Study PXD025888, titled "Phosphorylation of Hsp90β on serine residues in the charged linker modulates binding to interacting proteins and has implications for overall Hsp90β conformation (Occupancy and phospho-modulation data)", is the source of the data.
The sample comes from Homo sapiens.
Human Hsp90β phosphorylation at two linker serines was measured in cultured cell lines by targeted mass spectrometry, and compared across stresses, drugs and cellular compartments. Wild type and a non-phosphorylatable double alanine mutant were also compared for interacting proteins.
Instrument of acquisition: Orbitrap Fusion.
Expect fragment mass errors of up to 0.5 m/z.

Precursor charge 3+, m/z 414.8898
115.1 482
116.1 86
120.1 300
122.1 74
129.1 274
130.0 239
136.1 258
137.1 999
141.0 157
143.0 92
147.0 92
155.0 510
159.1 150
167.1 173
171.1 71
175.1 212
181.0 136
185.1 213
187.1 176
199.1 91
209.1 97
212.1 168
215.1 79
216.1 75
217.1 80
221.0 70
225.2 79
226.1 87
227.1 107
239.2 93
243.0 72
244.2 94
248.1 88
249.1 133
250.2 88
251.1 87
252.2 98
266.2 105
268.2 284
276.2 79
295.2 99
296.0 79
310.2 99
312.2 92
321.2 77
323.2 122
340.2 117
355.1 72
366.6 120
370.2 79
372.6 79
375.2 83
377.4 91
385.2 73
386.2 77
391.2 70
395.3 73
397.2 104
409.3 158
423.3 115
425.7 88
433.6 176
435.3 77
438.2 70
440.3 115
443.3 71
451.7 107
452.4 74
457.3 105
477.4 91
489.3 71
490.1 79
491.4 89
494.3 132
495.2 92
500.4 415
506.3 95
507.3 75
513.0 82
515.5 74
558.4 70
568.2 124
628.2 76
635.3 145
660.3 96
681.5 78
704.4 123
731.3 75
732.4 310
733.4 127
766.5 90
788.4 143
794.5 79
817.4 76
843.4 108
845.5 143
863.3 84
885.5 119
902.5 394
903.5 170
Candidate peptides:
  GGEPNQR(+10)PELK(+8): confident, 99%
Monoisotopic mass: 1241.6483 Da
Error: -0.6 ppm
Matched intensity: 31%
Backbone bonds with an ion: 9 of 10
Source protein: Dystroglycan 1 (DAG1, Q14118)
Position in protein: 490-500
Neutral mass: 1241.648 Da
Identified fragments:
| m/z | ion |
|---|---|
| 115.1 | b2 |
| 137.1 | y1-H2O |
| 155.0 | y1 |
| 226.1 | b3-H2O |
| 244.2 | b3 |
| 268.2 | y2 |
| 375.2 | b7^2+ |
| 397.2 | y3 |
| 438.2 | b5-NH3 |
| 451.7 | y7^2+ |
| 494.3 | y4 |
| 500.4 | y8^2+ |
| 660.3 | y5 |
| 731.3 | b7-H2O |
| 788.4 | y6 |
| 902.5 | y7 |
| 903.5 | y7 isotope |